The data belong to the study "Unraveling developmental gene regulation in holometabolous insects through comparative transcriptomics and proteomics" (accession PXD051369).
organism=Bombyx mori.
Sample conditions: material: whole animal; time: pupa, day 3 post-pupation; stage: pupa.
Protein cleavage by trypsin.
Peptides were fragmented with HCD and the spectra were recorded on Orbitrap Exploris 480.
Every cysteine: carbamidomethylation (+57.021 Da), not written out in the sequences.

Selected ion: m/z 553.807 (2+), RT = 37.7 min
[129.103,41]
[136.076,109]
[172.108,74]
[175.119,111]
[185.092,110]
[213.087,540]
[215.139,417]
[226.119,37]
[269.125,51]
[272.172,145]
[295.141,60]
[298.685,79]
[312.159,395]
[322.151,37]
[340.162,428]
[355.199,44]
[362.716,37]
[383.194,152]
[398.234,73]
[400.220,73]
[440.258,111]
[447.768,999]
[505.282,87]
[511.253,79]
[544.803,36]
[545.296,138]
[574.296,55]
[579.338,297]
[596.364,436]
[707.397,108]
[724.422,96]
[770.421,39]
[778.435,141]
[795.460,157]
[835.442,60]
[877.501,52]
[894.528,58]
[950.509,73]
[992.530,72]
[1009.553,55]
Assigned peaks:
175.119 y1 +R
272.172 y2 +P
596.364 y5 +PAR
298.685 y5++
724.422 y6 +Q
362.716 y6++
795.460 y7 +A
398.234 y7++
894.528 y8 +V
447.768 y8++
1009.553 y9 +D
505.282 y9++
213.087 b2 +PD
312.159 b3 +V
383.194 b4 +A
511.253 b5 +Q
835.442 b8 +PAR
579.338 y5-NH3
707.397 y6-NH3
778.435 y7-NH3
877.501 y8-NH3
992.530 y9-NH3
185.092 a2
355.199 a4
544.803 precursor-H2O++
545.296 precursor-NH3++
226.119 internal-QP
Likeliest peptide: PDVAQPARPR (99%)
Mods: none | Theoretical neutral mass: 1105.5992 Da | Bonds covered: 7 of 9 | Observed mass: 1105.599 Da | Order taken from the database: P6-R8